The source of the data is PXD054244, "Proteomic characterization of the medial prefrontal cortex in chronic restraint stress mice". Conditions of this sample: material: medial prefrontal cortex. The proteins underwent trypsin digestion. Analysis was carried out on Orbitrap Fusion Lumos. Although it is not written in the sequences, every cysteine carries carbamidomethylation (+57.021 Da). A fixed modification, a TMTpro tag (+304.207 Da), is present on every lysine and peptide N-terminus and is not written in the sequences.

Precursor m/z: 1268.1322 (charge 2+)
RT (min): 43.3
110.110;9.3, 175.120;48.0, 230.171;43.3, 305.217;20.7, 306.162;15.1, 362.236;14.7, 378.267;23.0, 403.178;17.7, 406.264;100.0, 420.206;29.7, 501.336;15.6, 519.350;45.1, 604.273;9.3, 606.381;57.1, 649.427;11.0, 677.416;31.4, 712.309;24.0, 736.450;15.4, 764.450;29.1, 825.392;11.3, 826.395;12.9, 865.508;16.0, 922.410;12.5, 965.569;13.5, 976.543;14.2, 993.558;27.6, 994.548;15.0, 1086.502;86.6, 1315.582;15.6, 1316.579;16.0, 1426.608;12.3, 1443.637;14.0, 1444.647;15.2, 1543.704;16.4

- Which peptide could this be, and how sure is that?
  TISASTQVQGGDFNLYENMR
Match probability: 99%

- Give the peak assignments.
  175.120 (y1); 305.217 (cleaved tag); 306.162 (y2); 378.267 (a1); 403.178 (y3-NH3); 406.264 (b1); 420.206 (y3); 501.336 (b2-H2O); 519.350 (b2); 606.381 (b3); 649.427 (a4); 677.416 (b4); 712.309 (y5); 764.450 (b5); 825.392 (y6); 865.508 (b6); 922.410 (y7-NH3); 965.569 (a7); 976.543 (b7-NH3); 993.558 (b7); 1086.502 (y8); 1315.582 (y11); 1316.579 (y11+i); 1426.608 (y12-NH3); 1443.637 (y12); 1444.647 (y12+i)

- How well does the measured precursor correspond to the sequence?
  The error is +4.0 ppm, given a calculated m/z of 1268.1271.